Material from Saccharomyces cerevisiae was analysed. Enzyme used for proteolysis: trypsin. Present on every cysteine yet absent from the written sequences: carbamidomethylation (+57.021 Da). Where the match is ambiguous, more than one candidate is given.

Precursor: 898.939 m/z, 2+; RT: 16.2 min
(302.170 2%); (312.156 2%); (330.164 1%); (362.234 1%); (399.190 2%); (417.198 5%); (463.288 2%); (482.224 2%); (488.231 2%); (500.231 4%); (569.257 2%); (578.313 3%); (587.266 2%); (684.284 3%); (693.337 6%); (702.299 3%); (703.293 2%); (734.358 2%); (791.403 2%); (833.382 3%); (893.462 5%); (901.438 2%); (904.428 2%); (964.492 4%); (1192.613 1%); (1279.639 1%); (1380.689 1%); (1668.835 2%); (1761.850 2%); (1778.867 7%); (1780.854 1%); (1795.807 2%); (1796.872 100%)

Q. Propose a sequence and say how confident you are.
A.
1. [+42.0106]-SSLSTSDLASLDDTSKK (confidence 99%)

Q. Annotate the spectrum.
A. {"1796.872": "precursor", "693.337": "y6", "893.462": "y8", "417.198": "b4", "500.231": "b5-H2O", "964.492": "y9", "578.313": "y5", "702.299": "b7-H2O", "833.382": "b8", "587.266": "b6-H2O", "399.190": "b4-H2O", "734.358": "y14^2+", "463.288": "y4", "312.156": "b3-H2O", "302.170": "a3", "904.428": "b9", "1380.689": "y13", "362.234": "y3", "330.164": "b3", "1192.613": "y11", "1279.639": "y12"}

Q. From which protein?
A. Mitochondrial import inner membrane translocase subunit TIM8 (TIM8, P57744), residues 2 to 18.

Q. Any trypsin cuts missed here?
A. No cut occurred after K16, so the count is 1.

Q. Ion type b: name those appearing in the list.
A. b3, b4, b8 and b9.